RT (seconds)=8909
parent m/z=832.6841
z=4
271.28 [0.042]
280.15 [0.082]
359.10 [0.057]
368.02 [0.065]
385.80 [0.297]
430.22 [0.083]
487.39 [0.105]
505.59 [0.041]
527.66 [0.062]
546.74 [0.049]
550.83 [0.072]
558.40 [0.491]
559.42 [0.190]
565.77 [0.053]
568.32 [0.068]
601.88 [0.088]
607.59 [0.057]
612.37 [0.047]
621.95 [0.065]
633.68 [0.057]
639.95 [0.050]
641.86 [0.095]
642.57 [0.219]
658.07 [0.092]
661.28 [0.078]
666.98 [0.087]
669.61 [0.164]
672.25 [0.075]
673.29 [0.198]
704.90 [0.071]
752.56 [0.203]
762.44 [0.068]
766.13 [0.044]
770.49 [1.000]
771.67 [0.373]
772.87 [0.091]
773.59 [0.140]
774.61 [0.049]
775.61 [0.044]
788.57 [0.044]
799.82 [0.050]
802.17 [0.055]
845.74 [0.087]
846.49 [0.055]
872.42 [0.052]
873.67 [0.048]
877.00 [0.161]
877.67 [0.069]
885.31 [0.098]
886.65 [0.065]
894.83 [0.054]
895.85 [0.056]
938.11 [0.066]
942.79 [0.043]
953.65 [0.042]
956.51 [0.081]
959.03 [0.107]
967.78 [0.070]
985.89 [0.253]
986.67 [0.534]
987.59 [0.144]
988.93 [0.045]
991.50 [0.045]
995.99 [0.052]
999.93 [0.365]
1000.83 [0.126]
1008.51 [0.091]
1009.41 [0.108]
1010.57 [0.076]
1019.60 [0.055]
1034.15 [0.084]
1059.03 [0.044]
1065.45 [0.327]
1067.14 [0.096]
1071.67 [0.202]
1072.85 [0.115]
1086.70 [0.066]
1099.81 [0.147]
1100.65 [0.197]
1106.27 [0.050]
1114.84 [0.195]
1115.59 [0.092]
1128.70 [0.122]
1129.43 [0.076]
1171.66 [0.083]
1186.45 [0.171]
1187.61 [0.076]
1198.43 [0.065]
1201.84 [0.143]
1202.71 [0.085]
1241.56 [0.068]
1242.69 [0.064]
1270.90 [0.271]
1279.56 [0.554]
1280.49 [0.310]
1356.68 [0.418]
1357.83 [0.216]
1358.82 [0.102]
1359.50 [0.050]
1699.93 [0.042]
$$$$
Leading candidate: NRPTSITWDGLDPGKLYTLVLTDPDAPSR(cit)K
Conf.: 20%
Other possibilities: N(deam)RPTSITWDGLDPGKLYTLVLTDPDAPSRK, 20%; another sequence or form, 60%
The fragments leave the site open.
Precursor neutral mass: 3326.707 Da
Identified fragments (best match):
271.28 → b2
385.80 → b7(2+)
550.83 → y10(2+)
559.42 → y5
752.56 → b7-H2O
770.49 → b7
771.67 → b7 13C
845.74 → y15(2+)
886.65 → y8
938.11 → y17(2+)
956.51 → b8
986.67 → y18(2+)
987.59 → y9
1008.51 → b18(2+)
1065.45 → b19(2+)
1071.67 → b9
1072.85 → b9 13C
1114.84 → b20(2+)
1128.70 → b10
1129.43 → y21(2+)
1279.56 → b23(2+) or y23(2+)
1356.68 → b12
1357.83 → b12 13C

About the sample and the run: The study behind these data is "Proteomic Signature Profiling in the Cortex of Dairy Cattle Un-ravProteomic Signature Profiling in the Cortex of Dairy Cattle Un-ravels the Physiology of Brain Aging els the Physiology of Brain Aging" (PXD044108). Source organism: Bos taurus. Conditions of this sample: material: brain cortex; health: healthy; treatment: adult (7-12 years). Peptides were generated by digestion with trypsin. These are CID spectra acquired on LTQ Orbitrap. Fragment masses are of low resolution, good to about 0.5 m/z.